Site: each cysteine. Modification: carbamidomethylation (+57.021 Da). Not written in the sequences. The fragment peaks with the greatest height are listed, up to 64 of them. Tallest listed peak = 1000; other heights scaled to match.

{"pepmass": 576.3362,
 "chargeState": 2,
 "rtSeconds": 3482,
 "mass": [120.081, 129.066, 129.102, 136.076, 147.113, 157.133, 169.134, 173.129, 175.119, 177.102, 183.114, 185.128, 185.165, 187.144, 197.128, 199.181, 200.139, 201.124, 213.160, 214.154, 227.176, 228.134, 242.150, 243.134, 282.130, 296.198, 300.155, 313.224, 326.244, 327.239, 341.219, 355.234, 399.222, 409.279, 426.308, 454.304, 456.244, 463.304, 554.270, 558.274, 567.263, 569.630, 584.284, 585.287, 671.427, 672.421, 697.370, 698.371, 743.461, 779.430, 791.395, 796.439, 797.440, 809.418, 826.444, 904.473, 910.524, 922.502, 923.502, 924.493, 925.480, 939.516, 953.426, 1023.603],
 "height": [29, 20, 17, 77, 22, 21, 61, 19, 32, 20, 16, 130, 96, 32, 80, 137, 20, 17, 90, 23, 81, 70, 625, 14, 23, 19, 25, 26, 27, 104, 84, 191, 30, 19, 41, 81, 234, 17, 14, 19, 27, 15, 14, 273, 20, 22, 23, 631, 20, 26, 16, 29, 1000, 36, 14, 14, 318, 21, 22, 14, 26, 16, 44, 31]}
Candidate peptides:
#1 GALIVLEGVDR(+10.01): 99%
Modified residues: a heavy SILAC label on R11; Calculated mass: 1150.6585 Da; Precursor error: -0.6 ppm; Share of listed intensity explained: 79%; Bonds covered: 9 of 10; Organism: Homo sapiens; Precursor neutral mass: 1150.658 Da; Order taken from the database: G1-A2
Identified fragments: 185.13 (y1); 300.16 (y2); 399.22 (y3); 456.24 (y4); 585.29 (y5); 698.37 (y6); 797.44 (y7); 910.52 (y8); 1023.60 (y9); 129.07 (b2); 242.15 (b3); 355.23 (b4); 454.30 (b5); 779.43 (y7-H2O); 214.15 (a3); 327.24 (a4); 426.31 (a5); 185.17 (int. IV-CO); 199.18 (int. LI-CO); 213.16 (int. IV); 227.18 (int. LI); 243.13 (int. LE); 326.24 (int. LIV)

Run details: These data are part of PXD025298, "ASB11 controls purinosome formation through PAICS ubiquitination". Organism of origin: Homo sapiens. Recorded for this sample: material: kidney cells; treatment: proteasome inhibitor MG132; dose: 1 mM; time: 16 hours; medium: SILAC DMEM with 10% dialyzed fetal bovine serum; extract: K-ε-GG ubiquitin remnant peptide enrichment; method: SILAC (heavy Arg10/Lys6 vs light), Orbitrap Elite; silac mix: ASB11 overexpression (heavy) vs empty vector (light). Proteolysis: trypsin. Tandem mass spectra were obtained by HCD.